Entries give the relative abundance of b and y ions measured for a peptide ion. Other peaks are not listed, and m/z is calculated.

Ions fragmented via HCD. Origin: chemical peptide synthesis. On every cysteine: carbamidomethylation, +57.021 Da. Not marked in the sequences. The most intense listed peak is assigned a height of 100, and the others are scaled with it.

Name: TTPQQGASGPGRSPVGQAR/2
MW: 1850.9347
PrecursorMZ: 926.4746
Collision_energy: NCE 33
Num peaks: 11
175.1190 51 y1
431.2361 19 y4
584.8127 7 y12^2
627.3573 34 y6
648.8420 20 y14^2
712.8713 19 y15^2
714.3893 32 y7
825.4269 100 y17^2
875.9508 11 y18^2
1138.5599 9 b12
1677.8303 11 b18

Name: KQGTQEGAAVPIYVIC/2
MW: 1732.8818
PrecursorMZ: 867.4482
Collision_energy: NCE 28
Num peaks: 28
179.0485 71 y1
257.1608 1 b2
292.1326 100 y2
314.1823 1 b3
391.2010 10 y3
400.6985 1 b8^2
415.2299 1 b4
436.2170 4 b9^2
485.7513 12 b10^2
534.2776 24 b11^2
543.2885 3 b5
554.2643 10 y4
590.8196 22 b12^2
667.3484 1 y5
672.3513 43 b13^2
721.8856 9 b14^2
729.3526 2 b7
764.4011 25 y6
778.4276 1 b15^2
800.3897 5 b8
863.4695 2 y7
871.4268 15 b9
970.4952 98 b10
1067.5480 1 b11
1180.6321 24 b12
1343.6954 20 b13
1442.7638 21 b14
1555.8479 3 b15

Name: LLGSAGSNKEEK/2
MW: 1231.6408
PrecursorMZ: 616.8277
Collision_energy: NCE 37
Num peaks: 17
147.1128 20 y1
227.1754 46 b2
276.1554 10 y2
284.1969 13 b3
396.1983 4 y7^2
431.7169 11 y8^2
475.2329 13 y9^2
503.7436 22 y10^2
533.2930 13 y4
560.2856 14 y11^2
647.3359 7 y5
734.3679 12 y6
791.3893 36 y7
862.4265 28 y8
949.4585 14 y9
1006.4800 100 y10
1119.5641 13 y11

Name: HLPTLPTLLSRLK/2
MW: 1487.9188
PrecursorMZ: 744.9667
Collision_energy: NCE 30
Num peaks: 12
147.1128 4 y1
251.1503 89 b2
449.2507 1 b4
520.8450 2 y9^2
562.3348 3 b5
619.8952 13 y11^2
676.4372 5 y12^2
729.4981 1 y6
927.5986 16 y8
1141.7303 3 y10
1238.7831 100 y11
1351.8672 2 y12

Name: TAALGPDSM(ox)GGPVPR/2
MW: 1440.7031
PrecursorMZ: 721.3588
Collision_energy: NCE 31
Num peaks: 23
173.0921 46 b2
175.1190 3 y1
244.1292 100 b3
272.1717 41 y2
357.2133 7 b4
371.2401 2 y3
414.2347 5 b5
468.2929 6 y4
514.7451 45 y10^2
525.3143 7 y5
543.2559 45 y11^2
582.3358 16 y6
599.7979 17 y12^2
626.3144 2 b7
635.3165 5 y13^2
729.3712 8 y7
816.4033 17 y8
931.4302 7 y9
1028.4829 57 y10
1085.5044 89 y11
1170.5459 1 b13
1198.5885 13 y12
1269.6256 5 y13

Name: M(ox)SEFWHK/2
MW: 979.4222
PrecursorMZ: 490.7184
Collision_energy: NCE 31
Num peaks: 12
147.1128 76 y1
235.0747 73 b2
284.1717 100 y2
309.1634 13 y4^2
364.1173 36 b3
417.2007 13 y6^2
470.2510 50 y3
511.1857 9 b4
617.3195 100 y4
697.2650 12 b5
746.3621 70 y5
833.3940 87 y6